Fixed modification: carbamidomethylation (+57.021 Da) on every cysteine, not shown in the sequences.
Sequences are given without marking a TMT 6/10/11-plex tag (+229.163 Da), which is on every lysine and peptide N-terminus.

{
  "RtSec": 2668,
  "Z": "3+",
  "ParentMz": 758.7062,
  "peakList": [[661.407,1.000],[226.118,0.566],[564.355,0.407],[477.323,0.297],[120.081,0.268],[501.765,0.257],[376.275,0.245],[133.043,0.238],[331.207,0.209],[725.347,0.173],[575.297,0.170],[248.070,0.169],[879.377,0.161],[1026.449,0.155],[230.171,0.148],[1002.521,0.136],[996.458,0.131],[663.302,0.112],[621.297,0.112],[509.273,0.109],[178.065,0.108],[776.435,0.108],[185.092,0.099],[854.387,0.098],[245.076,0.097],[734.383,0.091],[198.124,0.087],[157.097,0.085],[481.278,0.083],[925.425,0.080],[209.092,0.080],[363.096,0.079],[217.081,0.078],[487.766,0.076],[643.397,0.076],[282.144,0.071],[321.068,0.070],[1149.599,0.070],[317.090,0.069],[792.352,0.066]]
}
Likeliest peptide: RVCEVEFVFSEGSEASGR, probability 90%
Modifications: only the fixed ones
Formula: C94[13C]4H153N26[15N]O33S
Precursor mass error: +0.8 ppm
Intensity explained: 26%
Cleavages seen: 6 of 17
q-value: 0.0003
From protein: Leucine-rich repeat and WD repeat-containing protein 1 (LRWD1, Q9UFC0)
Location: 481-498
Protein's organism: Homo sapiens
Measured neutral mass: 2273.097 Da
Stretches of unproven order: R1-E6, G12-R18
Matched peaks: immonium F = 120.081; b6²⁺ = 501.765; immonium C(cam) = 133.043; b7²⁺ = 575.297; y9 = 879.377; y10 = 1026.449; intact tag = 230.171; b6 = 1002.521; y7 = 663.302; b7 = 1149.599; y8 = 792.352

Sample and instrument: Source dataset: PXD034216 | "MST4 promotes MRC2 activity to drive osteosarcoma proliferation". Taxonomy: Homo sapiens. Experimental condition: strain: SaOS-2; material: osteosarcoma cells; tmt mix: MST4 overexpression and empty vector control, three replicates each. The protease here was trypsin. Fragmentation: HCD; instrument: Orbitrap Fusion.